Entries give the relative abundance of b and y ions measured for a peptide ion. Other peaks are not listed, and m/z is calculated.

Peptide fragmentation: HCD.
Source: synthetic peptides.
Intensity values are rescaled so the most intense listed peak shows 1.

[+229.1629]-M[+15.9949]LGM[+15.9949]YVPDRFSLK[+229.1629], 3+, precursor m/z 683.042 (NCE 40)
376.276 = 0.548 = y1
377.206 = 0.129 = b1
440.284 = 1.000 = y5^2
489.360 = 0.226 = y2
490.290 = 0.065 = b2
546.324 = 0.323 = y7^2
547.311 = 0.097 = b3
576.392 = 0.387 = y3
595.858 = 0.129 = y8^2
677.390 = 0.290 = y9^2
694.347 = 0.097 = b4
723.460 = 0.484 = y4
779.418 = 0.065 = y11^2
857.410 = 0.032 = b5
1091.641 = 0.226 = y7
1190.709 = 0.065 = y8
1353.773 = 0.032 = y9

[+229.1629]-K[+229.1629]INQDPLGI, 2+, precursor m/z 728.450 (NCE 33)
399.260 = 0.090 = y4
471.810 = 0.030 = b4^2
529.324 = 1.000 = b5^2
577.850 = 0.120 = b6^2
587.428 = 0.030 = b1
634.392 = 0.210 = b7^2
662.903 = 0.120 = b8^2
700.512 = 0.010 = b2
814.555 = 0.010 = b3
942.614 = 0.010 = b4
1057.641 = 0.070 = b5

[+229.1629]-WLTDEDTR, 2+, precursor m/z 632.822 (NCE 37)
175.119 = 0.120 = y1
276.167 = 1.000 = y2
391.194 = 0.030 = y3
416.250 = 0.170 = b1
520.236 = 0.100 = y4
529.334 = 0.100 = b2
630.381 = 0.050 = b3
635.263 = 0.010 = y5
736.311 = 0.030 = y6
745.408 = 0.170 = b4
849.395 = 0.050 = y7
874.451 = 0.050 = b5
989.478 = 0.270 = b6

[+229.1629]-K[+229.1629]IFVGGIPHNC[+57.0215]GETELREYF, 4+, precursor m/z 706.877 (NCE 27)
166.086 = 0.060 = y1
294.218 = 0.050 = b1^2
329.150 = 0.040 = y2
350.760 = 0.080 = b2^2
424.294 = 0.120 = b3^2
469.967 = 0.350 = b9^3
473.828 = 0.080 = b4^2
507.982 = 0.510 = b10^3
530.850 = 0.240 = b6^2
561.325 = 0.400 = b11^3
580.332 = 0.090 = b12^3
587.392 = 1.000 = b7^2
614.293 = 0.050 = y4
623.347 = 0.390 = b13^3
635.918 = 0.030 = b8^2
657.029 = 0.060 = b14^3
700.043 = 0.280 = b15^3
704.447 = 0.440 = b9^2
709.306 = 0.120 = y11^2
727.377 = 0.180 = y5
737.738 = 0.040 = b16^3
761.469 = 0.040 = b10^2
826.362 = 0.190 = y13^2
856.420 = 0.050 = y6
887.140 = 0.050 = b19^3
957.468 = 0.160 = y7
1062.994 = 0.030 = y18^2
1086.510 = 0.060 = y8
1143.532 = 0.190 = y9
1173.776 = 0.030 = b7
1303.562 = 0.140 = y10
1417.605 = 0.090 = y11